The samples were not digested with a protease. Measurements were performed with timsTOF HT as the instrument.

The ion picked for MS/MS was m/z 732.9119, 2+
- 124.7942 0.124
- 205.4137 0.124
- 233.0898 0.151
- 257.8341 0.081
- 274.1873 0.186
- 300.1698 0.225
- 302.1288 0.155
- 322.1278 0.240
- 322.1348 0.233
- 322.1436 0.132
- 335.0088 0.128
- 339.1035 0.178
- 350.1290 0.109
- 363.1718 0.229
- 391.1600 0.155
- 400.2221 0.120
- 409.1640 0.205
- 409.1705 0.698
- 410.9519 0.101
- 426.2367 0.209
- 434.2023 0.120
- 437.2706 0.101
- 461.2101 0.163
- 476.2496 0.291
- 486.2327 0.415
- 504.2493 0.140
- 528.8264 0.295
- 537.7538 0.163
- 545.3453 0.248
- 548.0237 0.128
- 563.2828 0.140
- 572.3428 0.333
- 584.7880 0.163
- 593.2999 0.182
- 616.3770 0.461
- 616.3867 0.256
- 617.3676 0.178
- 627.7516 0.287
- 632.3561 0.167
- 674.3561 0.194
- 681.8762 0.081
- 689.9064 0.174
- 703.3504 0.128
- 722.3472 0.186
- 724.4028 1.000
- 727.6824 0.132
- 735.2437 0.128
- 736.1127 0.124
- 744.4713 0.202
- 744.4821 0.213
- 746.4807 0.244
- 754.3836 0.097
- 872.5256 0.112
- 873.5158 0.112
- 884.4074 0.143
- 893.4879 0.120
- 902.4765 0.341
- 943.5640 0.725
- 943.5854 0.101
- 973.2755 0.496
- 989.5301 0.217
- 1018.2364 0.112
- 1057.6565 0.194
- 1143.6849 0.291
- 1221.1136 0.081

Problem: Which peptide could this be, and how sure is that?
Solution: SAYSIAQKAGTIVR (confidence 99%)

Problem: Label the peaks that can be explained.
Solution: 724.4028 prec-NH3(2+); 943.5640 y9; 409.1705 b4; 616.3770 y6; 902.4765 b9-H2O; 572.3428 y11(2+); 528.8264 y10(2+); 1143.6849 y11; 545.3453 y5; 744.4713 y7; 274.1873 y2; 593.2999 b6; 391.1600 b4-H2O; 504.2493 b5-H2O; 322.1436 b3; 703.3504 b7-H2O; 872.5256 y8

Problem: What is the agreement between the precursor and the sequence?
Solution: Using the theoretical m/z of 732.9121, one obtains an error of -0.3 ppm.

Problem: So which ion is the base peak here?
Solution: m/z 724.4028 represents prec-NH3(2+), namely the whole peptide after loss of ammonia.

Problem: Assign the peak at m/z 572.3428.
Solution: Ion y11(2+) is the peak at m/z 572.3428: the last 11 residues (SIAQKAGTIVR), charge 2+.

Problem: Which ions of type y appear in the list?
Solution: y2, y5, y6, y7, y8, y9, y10 and y11.